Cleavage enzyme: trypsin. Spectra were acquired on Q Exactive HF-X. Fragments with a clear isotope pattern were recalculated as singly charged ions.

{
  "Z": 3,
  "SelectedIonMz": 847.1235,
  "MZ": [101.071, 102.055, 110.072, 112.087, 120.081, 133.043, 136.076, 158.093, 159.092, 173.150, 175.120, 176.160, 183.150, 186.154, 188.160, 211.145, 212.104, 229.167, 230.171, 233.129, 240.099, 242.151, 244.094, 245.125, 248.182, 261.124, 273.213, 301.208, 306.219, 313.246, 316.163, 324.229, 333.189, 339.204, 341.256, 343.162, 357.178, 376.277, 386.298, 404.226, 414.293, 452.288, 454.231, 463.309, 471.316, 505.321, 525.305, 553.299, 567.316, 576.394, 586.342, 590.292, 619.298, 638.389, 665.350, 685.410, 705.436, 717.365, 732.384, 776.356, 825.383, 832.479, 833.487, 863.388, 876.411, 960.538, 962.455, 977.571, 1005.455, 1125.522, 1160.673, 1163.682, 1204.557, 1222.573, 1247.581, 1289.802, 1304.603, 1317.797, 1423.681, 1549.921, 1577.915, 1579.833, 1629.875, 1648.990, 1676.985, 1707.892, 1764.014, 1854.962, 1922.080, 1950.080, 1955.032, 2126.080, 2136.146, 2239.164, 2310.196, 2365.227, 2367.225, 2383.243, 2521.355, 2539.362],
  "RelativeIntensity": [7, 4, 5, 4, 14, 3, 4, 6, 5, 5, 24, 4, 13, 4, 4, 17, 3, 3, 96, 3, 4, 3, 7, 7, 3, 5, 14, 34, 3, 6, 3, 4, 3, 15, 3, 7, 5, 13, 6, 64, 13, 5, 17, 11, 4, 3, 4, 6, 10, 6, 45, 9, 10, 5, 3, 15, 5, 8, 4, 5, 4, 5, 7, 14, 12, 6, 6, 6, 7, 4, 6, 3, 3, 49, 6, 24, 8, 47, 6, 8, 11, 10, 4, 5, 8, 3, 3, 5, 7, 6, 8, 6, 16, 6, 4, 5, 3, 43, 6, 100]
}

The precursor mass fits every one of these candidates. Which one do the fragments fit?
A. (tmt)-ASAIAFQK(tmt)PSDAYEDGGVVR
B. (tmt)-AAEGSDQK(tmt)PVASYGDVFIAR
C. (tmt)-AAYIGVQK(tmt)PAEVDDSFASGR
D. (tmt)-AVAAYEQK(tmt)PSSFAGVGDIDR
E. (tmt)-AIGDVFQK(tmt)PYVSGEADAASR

The answer is (tmt)-AIGDVFQK(tmt)PYVSGEADAASR, option E. Per candidate, the matched b and y ions number 5 for A, 4 for B, 5 for C, 5 for D and 27 for E.

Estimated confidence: 99%
Peaks accounted for:
| m/z | ion |
|---|---|
| 2539.362 | precursor |
| 230.171 | cleaved tag |
| 404.226 | y4 |
| 1222.573 | y12 |
| 1317.797 | b8 |
| 586.342 | b4 |
| 301.208 | b1 |
| 175.120 | y1 |
| 1289.802 | a8 |
| 2136.146 | b16 |
| 685.410 | b5 |
| 863.388 | y9 |
| 120.081 | imm. F |
| 273.213 | a1 |
| 414.293 | b2 |
| 1577.915 | b10 |
| 1579.833 | y13 |
| 590.292 | y6 |
| 1549.921 | a10 |
| 1676.985 | b11 |
| 101.071 | imm. Q |
| 1922.080 | a14 |
| 245.125 | y2-NH3 |
| 2239.164 | y19 |
| 158.093 | y1-NH3 |
| 962.455 | y10 |
| 2126.080 | y18 |
| 386.298 | a2 |
| 1950.080 | b14 |
| 960.538 | b7 |
| 832.479 | b6 |
| 261.124 | internal PY |
| 1648.990 | a11 |
| 776.356 | y8 |
| 1854.962 | y15 |
| 471.316 | b3 |
| 1125.522 | y11 |
| 102.055 | imm. E |
| 136.076 | imm. Y |
| 112.087 | imm. R-NH3 |
| 1204.557 | y12-H2O |
| 333.189 | y3 |
| 233.129 | internal PY-CO |
| 1764.014 | b12 |
| 1707.892 | y14 |
| 316.163 | y3-NH3 |